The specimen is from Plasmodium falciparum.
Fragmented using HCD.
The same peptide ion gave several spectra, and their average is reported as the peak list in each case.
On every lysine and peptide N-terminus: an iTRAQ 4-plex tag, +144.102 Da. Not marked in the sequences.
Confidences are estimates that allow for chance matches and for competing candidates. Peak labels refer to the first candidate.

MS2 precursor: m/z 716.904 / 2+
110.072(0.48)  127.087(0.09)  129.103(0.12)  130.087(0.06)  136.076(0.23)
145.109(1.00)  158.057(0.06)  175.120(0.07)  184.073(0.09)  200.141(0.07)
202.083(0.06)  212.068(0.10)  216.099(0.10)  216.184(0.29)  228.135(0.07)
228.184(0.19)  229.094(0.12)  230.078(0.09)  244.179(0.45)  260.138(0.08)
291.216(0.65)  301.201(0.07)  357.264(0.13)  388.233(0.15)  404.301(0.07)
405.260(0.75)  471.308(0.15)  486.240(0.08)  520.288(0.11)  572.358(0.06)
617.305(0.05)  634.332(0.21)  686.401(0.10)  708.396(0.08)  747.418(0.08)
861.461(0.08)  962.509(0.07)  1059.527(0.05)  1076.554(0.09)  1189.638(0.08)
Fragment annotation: {"tag ion": 145.109, "IN-CO internal": 200.141, "ND-CO internal": 202.083, "NT internal": 216.099, "a1": 216.184, "IN internal": 228.135, "ND internal": 230.078, "b1": 244.179, "y1": 291.216, "b2": 357.264, "y2-NH3": 388.233, "y2": 405.260, "b3": 471.308, "y3": 520.288, "b4": 572.358, "y4-NH3": 617.305, "y4": 634.332, "b5": 686.401, "p-NH3++": 708.396, "y5": 747.418, "y6": 861.461, "y7": 962.509, "y8-NH3": 1059.527, "y8": 1076.554, "y9": 1189.638}
Likeliest peptide: VINTNINDNK
Chance of being right: 99%
Other contenders: none found
Modified residues: only the fixed ones
Formula: C55[13C]6H105N17[15N]2O20
Calculated monoisotopic mass: 1431.7925 Da
Matched intensity: 73%
Order not shown by the fragments: none